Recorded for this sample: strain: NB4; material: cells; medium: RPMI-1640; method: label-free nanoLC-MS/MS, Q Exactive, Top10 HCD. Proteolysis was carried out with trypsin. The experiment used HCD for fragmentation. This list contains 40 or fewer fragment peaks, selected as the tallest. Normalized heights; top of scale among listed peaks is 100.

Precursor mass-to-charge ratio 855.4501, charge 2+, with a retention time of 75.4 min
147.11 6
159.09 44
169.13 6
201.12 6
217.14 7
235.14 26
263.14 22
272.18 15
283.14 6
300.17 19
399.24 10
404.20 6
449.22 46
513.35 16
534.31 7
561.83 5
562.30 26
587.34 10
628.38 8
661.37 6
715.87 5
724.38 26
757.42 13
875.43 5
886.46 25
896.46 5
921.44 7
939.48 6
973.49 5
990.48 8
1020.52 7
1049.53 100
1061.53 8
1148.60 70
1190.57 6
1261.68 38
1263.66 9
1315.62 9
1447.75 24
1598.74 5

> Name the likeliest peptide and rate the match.
YVWLVYEQ[Deamidated]DRPLK (prob. 99%)

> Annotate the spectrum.
mz,ion
147.11,y1+
159.09,imm. W
235.14,a2+
263.14,b2+
272.18,internal WL-CO
300.17,internal WL
399.24,internal VWL
449.22,b3+
513.35,y4+
534.31,a4+
562.30,b4+
628.38,y5+
661.37,b5+
715.87,y11-NH3++
724.38,y11++
757.42,y6+
886.46,y7+
1049.53,y8+
1148.60,y9+
1261.68,y10+
1447.75,y11+

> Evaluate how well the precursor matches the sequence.
Taking 855.4485 as the calculated m/z, the error equals +1.9 ppm.

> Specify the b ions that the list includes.
b2, b3, b4 and b5.